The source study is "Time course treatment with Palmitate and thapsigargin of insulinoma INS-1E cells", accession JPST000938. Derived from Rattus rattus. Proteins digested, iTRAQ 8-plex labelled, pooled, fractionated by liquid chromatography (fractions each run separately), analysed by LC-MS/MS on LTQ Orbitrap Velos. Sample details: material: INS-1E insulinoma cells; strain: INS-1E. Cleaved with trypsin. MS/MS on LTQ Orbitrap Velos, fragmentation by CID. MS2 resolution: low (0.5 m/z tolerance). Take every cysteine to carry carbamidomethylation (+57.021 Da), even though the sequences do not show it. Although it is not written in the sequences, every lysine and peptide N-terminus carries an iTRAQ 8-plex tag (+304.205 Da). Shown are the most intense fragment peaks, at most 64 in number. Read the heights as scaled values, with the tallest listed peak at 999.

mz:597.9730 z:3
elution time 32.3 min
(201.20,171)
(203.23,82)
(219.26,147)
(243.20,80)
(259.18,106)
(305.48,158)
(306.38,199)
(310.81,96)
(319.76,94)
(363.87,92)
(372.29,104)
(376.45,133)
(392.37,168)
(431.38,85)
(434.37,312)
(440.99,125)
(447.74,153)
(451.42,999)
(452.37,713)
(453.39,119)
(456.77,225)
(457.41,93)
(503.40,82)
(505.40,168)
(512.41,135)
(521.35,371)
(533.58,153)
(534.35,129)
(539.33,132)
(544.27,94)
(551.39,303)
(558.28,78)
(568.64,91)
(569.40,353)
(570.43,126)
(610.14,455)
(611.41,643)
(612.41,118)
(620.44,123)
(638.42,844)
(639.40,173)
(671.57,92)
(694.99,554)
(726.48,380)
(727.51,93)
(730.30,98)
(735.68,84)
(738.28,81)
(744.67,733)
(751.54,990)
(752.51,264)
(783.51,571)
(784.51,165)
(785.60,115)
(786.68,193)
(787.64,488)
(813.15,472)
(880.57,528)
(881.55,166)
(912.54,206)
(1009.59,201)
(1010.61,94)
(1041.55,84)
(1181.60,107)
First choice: M[Oxidation]SVIEEGDCK, probability 99%
PTMs: oxidation on M1
Chemical formula: C60[13C]14H126N18[15N]2O26S2
Calculated mass: 1790.9004 Da
Precursor mass error: -1.8 ppm
Bonds covered: 8 of 9
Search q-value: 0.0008
Precursor neutral mass: 1790.897 Da
Explained peaks: {"451.42": "y1", "751.54": "b4", "638.42": "b3", "611.41": "y2", "783.51": "y4", "880.57": "b5", "726.48": "y3", "521.35": "y6(2+)", "434.37": "y1-17", "752.51": "b4 iso1", "456.77": "y5(2+)", "912.54": "y5", "1009.59": "b6", "306.38": "y2(2+)", "639.40": "b3 iso1", "505.40": "b6(2+)", "392.37": "y4(2+)", "881.55": "b5 iso1", "784.51": "y4 iso1", "539.33": "b2", "440.99": "b5(2+)", "620.44": "b3-18", "612.41": "y2 iso1", "1181.60": "b8", "1010.61": "b6 iso1", "727.51": "y3 iso1", "363.87": "y3(2+)", "671.57": "b9(2+)", "1041.55": "y6"}